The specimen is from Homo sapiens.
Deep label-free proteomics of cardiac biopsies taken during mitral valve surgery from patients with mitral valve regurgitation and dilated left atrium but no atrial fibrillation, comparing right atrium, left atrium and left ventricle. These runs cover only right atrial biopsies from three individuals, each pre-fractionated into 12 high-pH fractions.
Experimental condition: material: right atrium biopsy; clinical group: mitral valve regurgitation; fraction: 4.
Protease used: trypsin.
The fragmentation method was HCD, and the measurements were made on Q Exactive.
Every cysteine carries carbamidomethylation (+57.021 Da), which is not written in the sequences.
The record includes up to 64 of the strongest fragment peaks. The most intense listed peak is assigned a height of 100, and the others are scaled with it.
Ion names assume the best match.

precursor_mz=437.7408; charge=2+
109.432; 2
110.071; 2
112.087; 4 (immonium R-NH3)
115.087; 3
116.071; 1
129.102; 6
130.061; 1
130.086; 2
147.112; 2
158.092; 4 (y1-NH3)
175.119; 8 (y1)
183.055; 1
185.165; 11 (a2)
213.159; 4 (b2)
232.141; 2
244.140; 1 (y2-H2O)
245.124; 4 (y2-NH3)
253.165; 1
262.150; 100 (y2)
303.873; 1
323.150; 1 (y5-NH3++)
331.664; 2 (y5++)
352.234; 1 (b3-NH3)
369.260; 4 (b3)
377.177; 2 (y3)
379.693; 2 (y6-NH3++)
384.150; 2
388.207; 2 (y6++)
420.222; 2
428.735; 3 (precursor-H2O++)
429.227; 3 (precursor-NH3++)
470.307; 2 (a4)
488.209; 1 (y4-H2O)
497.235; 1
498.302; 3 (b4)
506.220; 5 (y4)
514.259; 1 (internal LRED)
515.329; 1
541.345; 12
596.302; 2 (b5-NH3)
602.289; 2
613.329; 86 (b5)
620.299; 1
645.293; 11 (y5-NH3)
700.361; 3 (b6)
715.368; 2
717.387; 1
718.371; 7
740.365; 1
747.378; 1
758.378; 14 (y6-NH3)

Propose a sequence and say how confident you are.
VLREDSR (99%)

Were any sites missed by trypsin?
After R3; 1 in total.

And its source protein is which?
Complement C4-A (C4A, P0C0L4), residues 1631 to 1637 (shared; other genes: 1).